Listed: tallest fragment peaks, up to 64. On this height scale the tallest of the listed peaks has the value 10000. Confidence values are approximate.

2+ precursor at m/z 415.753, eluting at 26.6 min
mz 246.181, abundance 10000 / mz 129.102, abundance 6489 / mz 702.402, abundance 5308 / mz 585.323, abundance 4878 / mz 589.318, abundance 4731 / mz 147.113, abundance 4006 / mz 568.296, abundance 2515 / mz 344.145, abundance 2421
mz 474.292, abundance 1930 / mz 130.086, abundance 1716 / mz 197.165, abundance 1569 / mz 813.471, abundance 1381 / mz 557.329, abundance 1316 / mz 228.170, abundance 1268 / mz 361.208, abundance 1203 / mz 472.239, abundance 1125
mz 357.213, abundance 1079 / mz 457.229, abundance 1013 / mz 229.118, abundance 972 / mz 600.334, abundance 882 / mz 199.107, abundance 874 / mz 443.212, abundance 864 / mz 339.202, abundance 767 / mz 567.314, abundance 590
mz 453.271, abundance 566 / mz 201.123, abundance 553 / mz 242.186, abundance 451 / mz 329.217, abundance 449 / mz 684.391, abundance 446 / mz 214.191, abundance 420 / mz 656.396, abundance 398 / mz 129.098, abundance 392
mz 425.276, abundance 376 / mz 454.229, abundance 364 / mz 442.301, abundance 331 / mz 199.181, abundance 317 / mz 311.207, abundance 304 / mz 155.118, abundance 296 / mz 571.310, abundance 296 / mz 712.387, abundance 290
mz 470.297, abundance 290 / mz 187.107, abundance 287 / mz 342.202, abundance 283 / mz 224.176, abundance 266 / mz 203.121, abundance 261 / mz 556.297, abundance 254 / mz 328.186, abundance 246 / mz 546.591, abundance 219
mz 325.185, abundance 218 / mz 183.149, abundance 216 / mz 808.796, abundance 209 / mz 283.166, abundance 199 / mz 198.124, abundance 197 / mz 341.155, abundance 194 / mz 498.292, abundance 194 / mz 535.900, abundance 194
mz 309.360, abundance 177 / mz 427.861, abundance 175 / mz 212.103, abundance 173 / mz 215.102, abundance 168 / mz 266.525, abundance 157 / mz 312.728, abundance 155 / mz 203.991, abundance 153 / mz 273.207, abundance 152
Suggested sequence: KIDIDVK (confidence 99%)
Molecular formula: C37H67N9O12 | Calculated monoisotopic mass: 829.4909 Da | Cleavages seen: 6 of 6 | Species: Staphylococcus aureus | Measured neutral mass: 829.491 Da | Order not shown by the fragments: none
Annotation: 147.113 = y1, 246.181 = y2, 361.208 = y3, 474.292 = y4, 589.318 = y5, 702.402 = y6, 242.186 = b2, 357.213 = b3, 470.297 = b4, 585.323 = b5, 684.391 = b6, 129.102 = y1-18, 130.086 = y1-17, 228.170 = y2-18, 571.310 = y5-18, 224.176 = b2-18, 339.202 = b3-18, 453.271 = b4-17, 567.314 = b5-18, 568.296 = b5-17, 214.191 = a2, 329.217 = a3, 442.301 = a4, 557.329 = a5, 656.396 = a6, 187.107 = int(DV-28), 201.123 = int(ID-28), 215.102 = int(DV), 229.118 = int(ID), 328.186 = int(IDV), 342.202 = int(IDI), 344.145 = int(DID), 443.212 = int(DIDV), 457.229 = int(IDID)

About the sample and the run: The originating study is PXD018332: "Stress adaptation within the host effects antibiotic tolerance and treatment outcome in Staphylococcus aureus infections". Sample from Staphylococcus aureus. Sample conditions: extract: insoluble protein fraction, trypsin digest. Enzyme used for proteolysis: trypsin. Instrument for these spectra: Q Exactive.